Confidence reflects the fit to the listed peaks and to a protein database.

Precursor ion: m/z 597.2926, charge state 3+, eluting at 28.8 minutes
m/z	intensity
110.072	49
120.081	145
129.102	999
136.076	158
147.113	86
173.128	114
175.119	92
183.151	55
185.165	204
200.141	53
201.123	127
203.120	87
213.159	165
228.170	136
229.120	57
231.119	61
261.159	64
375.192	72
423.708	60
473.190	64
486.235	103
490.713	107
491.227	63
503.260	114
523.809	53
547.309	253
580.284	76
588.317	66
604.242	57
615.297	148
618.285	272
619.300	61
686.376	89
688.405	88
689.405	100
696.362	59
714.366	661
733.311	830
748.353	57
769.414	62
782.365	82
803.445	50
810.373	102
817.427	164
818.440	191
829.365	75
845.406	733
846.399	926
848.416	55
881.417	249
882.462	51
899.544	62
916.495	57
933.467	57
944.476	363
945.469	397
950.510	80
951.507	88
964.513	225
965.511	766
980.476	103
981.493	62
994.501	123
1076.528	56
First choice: KIEDEVMVLDDQNNK (high)
Modified residues: none; Chemical formula: C74H124N20O29S; Precursor mass error: -0.2 ppm; Bond coverage: 10 of 14; Measured neutral mass: 1788.856 Da; Order taken from the database: K1-E5
Peaks accounted for: y1-H2O at 129.102; y7 at 846.399; y6 at 733.311; b7 at 845.406; b6 at 714.366; y8 at 945.469; b8 at 944.476; y5 at 618.285; internal VL-CO at 185.165; internal VL at 213.159; b5 at 615.297; internal EV-CO at 201.123; y4 at 503.260; y4-NH3 at 486.235; a6 at 686.376; internal VM-CO at 203.120; y1 at 147.113; y7-NH3 at 829.365; y3 at 375.192; internal EDEV at 473.190; y2 at 261.159; internal VM at 231.119; y7++ at 423.708; b6-H2O at 696.362; internal EV at 229.120

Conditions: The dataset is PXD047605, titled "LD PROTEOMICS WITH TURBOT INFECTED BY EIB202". Sample origin: Scophthalmus maximus. Sample conditions: material: liver lipid droplets; time: 48 hours post-injection; treatment: PBS injection (control). The peptides come from proteins digested with trypsin. For these measurements the instrument was Q Exactive HF and fragmentation was done by HCD.